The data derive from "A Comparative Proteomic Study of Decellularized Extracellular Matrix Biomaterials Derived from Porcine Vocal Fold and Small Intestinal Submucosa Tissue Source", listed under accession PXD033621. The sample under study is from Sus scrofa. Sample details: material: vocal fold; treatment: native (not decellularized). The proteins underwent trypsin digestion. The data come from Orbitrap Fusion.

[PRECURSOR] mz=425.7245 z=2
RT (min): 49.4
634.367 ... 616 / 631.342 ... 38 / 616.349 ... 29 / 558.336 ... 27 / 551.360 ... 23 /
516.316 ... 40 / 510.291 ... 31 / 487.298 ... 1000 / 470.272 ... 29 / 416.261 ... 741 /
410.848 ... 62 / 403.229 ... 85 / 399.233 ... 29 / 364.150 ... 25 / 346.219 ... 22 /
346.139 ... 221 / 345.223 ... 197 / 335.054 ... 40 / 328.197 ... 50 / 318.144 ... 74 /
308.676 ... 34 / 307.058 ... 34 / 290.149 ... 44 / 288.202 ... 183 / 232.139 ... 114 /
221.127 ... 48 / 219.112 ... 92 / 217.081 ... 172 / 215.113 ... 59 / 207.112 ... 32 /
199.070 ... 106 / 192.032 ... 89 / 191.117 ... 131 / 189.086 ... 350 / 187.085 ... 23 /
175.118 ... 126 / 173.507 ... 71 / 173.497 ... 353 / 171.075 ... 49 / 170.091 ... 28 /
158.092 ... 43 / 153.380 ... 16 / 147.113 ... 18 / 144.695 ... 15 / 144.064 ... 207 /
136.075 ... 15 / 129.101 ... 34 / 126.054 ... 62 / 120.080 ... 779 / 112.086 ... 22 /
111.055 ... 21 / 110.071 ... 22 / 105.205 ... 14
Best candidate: DTFAALGR (prob. 99%)
Mods: none
Calculated monoisotopic mass: 849.4345 Da
Cleavages seen: 6 of 7
Observed mass: 849.434 Da
Stretches of unproven order: D1-T2
Annotation:
634.367 ... 616 y6 / 631.342 ... 38 none / 616.349 ... 29 none / 558.336 ... 27 none / 551.360 ... 23 none /
516.316 ... 40 none / 510.291 ... 31 none / 487.298 ... 1000 y5 / 470.272 ... 29 y5-NH3 / 416.261 ... 741 y4 /
410.848 ... 62 none / 403.229 ... 85 none / 399.233 ... 29 y4-NH3 / 364.150 ... 25 b3 / 346.219 ... 22 none /
346.139 ... 221 b3-H2O / 345.223 ... 197 y3 / 335.054 ... 40 none / 328.197 ... 50 y3-NH3 / 318.144 ... 74 none /
308.676 ... 34 none / 307.058 ... 34 none / 290.149 ... 44 int. FAA / 288.202 ... 183 none / 232.139 ... 114 y2 /
221.127 ... 48 none / 219.112 ... 92 int. FA / 217.081 ... 172 b2 / 215.113 ... 59 y2-NH3 / 207.112 ... 32 none /
199.070 ... 106 b2-H2O / 192.032 ... 89 none / 191.117 ... 131 int. FA-CO / 189.086 ... 350 a2 / 187.085 ... 23 none /
175.118 ... 126 y1 / 173.507 ... 71 none / 173.497 ... 353 none / 171.075 ... 49 none / 170.091 ... 28 none /
158.092 ... 43 y1-NH3 / 153.380 ... 16 none / 147.113 ... 18 none / 144.695 ... 15 none / 144.064 ... 207 none /
136.075 ... 15 none / 129.101 ... 34 none / 126.054 ... 62 none / 120.080 ... 779 immonium F / 112.086 ... 22 immonium R-NH3 /
111.055 ... 21 none / 110.071 ... 22 none / 105.205 ... 14 none